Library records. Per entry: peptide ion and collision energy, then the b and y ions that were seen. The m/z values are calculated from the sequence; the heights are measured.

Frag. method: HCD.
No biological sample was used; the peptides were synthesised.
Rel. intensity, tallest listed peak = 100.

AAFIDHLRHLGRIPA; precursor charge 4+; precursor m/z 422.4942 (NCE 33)
	{143.0815, 12} "b2"
	{187.1077, 14} "y2"
	{382.2323, 7} "y7(2+)"
	{390.5720, 16} "y10(3+)"
	{428.9143, 7} "y11(3+)"
	{460.2829, 9} "y8(2+)"
	{466.6090, 13} "y12(3+)"
	{513.3143, 12} "y5"
	{515.6318, 19} "y13(3+)"
	{516.8249, 18} "y9(2+)"
	{539.3109, 8} "y14(3+)"
	{585.3544, 63} "y10(2+)"
	{642.8678, 100} "y11(2+)"
	{694.3889, 10} "b12(2+)"
	{699.4099, 60} "y12(2+)"
	{763.4573, 5} "y7"
	{772.9440, 5} "y13(2+)"

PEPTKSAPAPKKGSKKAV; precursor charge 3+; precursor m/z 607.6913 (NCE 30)
	{189.1234, 5} "y2"
	{227.1026, 41} "b2"
	{317.2183, 5} "y3"
	{471.8084, 7} "y9(2+)"
	{589.3668, 5} "y6"
	{634.8879, 7} "y13(2+)"
	{698.9354, 10} "y14(2+)"
	{717.4617, 4} "y7"
	{749.4592, 8} "y15(2+)"
	{797.9856, 100} "y16(2+)"
	{816.9752, 3} "b16(2+)"
	{862.5069, 4} "y17(2+)"
	{1110.6993, 5} "y11"

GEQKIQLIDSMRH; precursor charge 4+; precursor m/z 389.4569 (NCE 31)
	{156.0768, 38} "y1"
	{156.5926, 1} "y2(2+)"
	{187.0713, 20} "b2"
	{253.4586, 1} "y6(3+)"
	{265.6288, 19} "y4(2+)"
	{312.1779, 9} "y2"
	{315.1299, 4} "b3"
	{323.1423, 14} "y5(2+)"
	{379.6843, 14} "y6(2+)"
	{414.2325, 3} "y10(3+)"
	{436.2263, 3} "y7(2+)"
	{443.2184, 15} "y3"
	{443.2249, 15} "b4"
	{500.2556, 3} "y8(2+)"
	{530.2504, 42} "y4"
	{556.3090, 3} "b5"
	{556.7977, 3} "y9(2+)"
	{556.8010, 3} "b10(2+)"
	{620.8452, 1} "y10(2+)"
	{645.2773, 100} "y5"
	{684.3675, 1} "b6"
	{758.3614, 21} "y6"
	{871.4454, 6} "y7"
	{999.5040, 1} "y8"